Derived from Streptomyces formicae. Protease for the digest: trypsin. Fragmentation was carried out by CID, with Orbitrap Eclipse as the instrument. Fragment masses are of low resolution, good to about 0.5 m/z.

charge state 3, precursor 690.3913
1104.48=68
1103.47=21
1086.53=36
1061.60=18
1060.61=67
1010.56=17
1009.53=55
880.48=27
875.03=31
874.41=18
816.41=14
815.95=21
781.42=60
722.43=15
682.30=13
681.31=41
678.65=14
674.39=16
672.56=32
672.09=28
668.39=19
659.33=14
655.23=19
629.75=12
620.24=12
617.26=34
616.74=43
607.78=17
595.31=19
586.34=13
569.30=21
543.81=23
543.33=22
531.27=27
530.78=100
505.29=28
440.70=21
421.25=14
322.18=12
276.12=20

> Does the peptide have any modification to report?
Yes, it is modified: a TMTpro tag on the N-terminus.

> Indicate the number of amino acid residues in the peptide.
Residues: 15.

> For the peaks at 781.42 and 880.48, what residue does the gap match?
The gap equals 99.06 and corresponds to valine (V), which has a residue mass of 99.07.

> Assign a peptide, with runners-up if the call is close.
  [TMTpro]-YDVVVEPQLSTLVFR	almost certain

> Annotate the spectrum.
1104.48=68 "?"
1103.47=21 "?"
1086.53=36 "?"
1061.60=18 "y9 iso1"
1060.61=67 "y9"
1010.56=17 "b6 iso1"
1009.53=55 "b6"
880.48=27 "b5"
875.03=31 "?"
874.41=18 "b13++"
816.41=14 "?"
815.95=21 "b12-H2O++"
781.42=60 "b4"
722.43=15 "y6"
682.30=13 "?"
681.31=41 "?"
678.65=14 "?"
674.39=16 "b9++"
672.56=32 "?"
672.09=28 "?"
668.39=19 "?"
659.33=14 "?"
655.23=19 "?"
629.75=12 "?"
620.24=12 "?"
617.26=34 "?"
616.74=43 "?"
607.78=17 "?"
595.31=19 "y10++"
586.34=13 "y10-H2O++"
569.30=21 "?"
543.81=23 "?"
543.33=22 "?"
531.27=27 "?"
530.78=100 "y9++"
505.29=28 "?"
440.70=21 "?"
421.25=14 "y3"
322.18=12 "y2"
276.12=20 "?"

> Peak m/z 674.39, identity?
The peak at m/z 674.39 is b9++: the first 9 residues (YDVVVEPQL), charge 2+.

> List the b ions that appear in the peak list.
b4, b5, b6, b9 and b13.

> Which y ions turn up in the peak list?
y2, y3, y6, y9 and y10.

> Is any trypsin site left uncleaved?
There are none.